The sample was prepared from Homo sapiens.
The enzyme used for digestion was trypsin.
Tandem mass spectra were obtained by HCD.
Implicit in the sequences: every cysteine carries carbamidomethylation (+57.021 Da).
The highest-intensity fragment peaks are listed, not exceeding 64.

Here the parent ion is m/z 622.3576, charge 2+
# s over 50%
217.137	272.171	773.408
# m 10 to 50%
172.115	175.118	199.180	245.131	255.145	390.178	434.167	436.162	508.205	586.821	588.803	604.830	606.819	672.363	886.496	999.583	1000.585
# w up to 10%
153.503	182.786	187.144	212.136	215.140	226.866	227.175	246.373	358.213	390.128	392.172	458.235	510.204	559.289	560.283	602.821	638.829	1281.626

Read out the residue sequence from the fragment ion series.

The precursor, m/z 622.3576 with charge state 2+, has neutral mass 1242.701 Da.

y ladder (C-terminus first), start = water + proton (19.018):
y1 175.118: +156.100 = R
y2 272.171: +97.053 = P
y(n) 458.235: +186.064 = a gap (could be W, or A + D, or E + G, in either order)
y(n) 559.289: +101.054 = T
y(n) 672.363: +113.074 = L/I
y(n) 773.408: +101.045 = T
y(n) 886.496: +113.088 = L/I
y(n) 999.583: +113.087 = L/I
From the final y ion to the full peptide (MH+): 244.12 = a gap (could be F + P, or L/I + M, in either order)

b fragments, read from the N-terminus, starting with one proton (1.007):
b2 245.131: +244.124 = a gap (could be F + P, or L/I + M, in either order)
b3 358.213: +113.082 = L/I

Result: <244.124>LLTLT<186.064>PR, incomplete where a mass is shown. L = Leu or Ile.

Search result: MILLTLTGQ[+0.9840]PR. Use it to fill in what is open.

244.124: MI, 244.125 by calculation
186.064: GQ[+0.9840], 186.064 by calculation
Its calculated mass is 1242.701 Da, and the precursor gives 1242.701.

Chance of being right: 0.99
Matched peaks: a2 at 217.137 | y2 at 272.171 | y7 at 773.408 | b2 at 245.131 | y8 at 886.496 | y2-NH3 at 255.145 | y9 M+1 at 1000.585 | y9 at 999.583 | y6 at 672.363 | internal IL-CO at 199.180 | y1 at 175.118 | internal IL at 227.175 | b3 at 358.213 | y4 at 458.235 | internal LT-CO at 187.144 | y5 at 559.289 | internal LT at 215.140